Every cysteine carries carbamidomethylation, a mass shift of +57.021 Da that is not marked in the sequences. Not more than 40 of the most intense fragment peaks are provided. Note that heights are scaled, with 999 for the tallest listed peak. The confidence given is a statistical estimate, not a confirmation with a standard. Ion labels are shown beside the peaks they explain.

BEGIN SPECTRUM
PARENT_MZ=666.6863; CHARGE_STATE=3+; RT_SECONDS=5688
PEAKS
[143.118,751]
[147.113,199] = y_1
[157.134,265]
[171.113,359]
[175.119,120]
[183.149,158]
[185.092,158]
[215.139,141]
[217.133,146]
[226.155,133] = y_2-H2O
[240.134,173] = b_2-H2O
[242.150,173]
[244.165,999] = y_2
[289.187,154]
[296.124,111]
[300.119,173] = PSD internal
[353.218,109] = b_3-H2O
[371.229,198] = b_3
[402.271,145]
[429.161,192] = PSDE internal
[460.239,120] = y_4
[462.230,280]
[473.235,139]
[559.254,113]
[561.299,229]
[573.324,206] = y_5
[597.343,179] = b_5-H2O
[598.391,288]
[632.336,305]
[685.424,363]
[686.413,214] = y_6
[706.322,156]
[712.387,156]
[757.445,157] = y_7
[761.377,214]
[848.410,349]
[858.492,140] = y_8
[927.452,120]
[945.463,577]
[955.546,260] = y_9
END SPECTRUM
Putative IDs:
1) EKLPFPSDEPTALITDPK, high, 99%
Monoisotopic mass: 1997.0357 Da; Backbone bonds with an ion: 9 of 17; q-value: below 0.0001; Measured neutral mass: 1997.037 Da; Order not fixed by the main ion series: E1-L3, P4-E9, T15-D16
Likely co-fragmented peptide: AIPTCTVFYPSEAVSAER [z=3] - 175.119 (y_1) | 462.230 (y_4) | 561.299 (y_5) | 632.336 (y_6) | 761.377 (y_7) | 848.410 (y_8) | 945.463 (y_9)

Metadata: The sample was taken from Dicentrarchus labrax. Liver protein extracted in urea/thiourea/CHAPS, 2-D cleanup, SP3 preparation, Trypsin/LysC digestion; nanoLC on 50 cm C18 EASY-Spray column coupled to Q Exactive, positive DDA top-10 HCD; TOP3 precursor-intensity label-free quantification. Sample details: material: liver; time: 85 days of feeding. The digestion used trypsin. The instrument was Q Exactive.